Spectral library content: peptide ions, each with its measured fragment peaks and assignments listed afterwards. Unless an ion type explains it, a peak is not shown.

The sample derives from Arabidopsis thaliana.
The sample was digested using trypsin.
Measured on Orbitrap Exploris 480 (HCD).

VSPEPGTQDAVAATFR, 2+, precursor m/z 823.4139
120.080	7	Imm-F
175.118	16	y1
185.093	5	SP internal
199.108	16	PE-CO internal
227.102	27	PE internal
256.128	9	PGT internal
499.213	7	PGTQD internal
565.310	12	y5
608.308	17	y12-H2O++
617.315	100	y12++
664.384	8	y6
730.367	6	y14++
735.420	12	y7
814.401	5	prec-H2O++
814.908	7	prec-NH3++
850.445	13	y8
978.495	12	y9
1079.533	7	y10
1136.570	12	y11
1233.621	61	y12
Estimated confidence: 0.99

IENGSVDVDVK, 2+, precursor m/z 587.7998
129.102	100	y1-H2O
130.086	20	y1-NH3
147.113	30	y1
215.139	29	a2
243.133	19	b2
246.181	11	y2
361.204	6	y3
460.274	7	y4
575.302	9	y5
578.785	4	prec-H2O++
761.406	4	y7
818.419	9	y8
932.476	18	y9
1044.486	4	y10-NH3
1061.497	6	y10
Estimated confidence: 0.99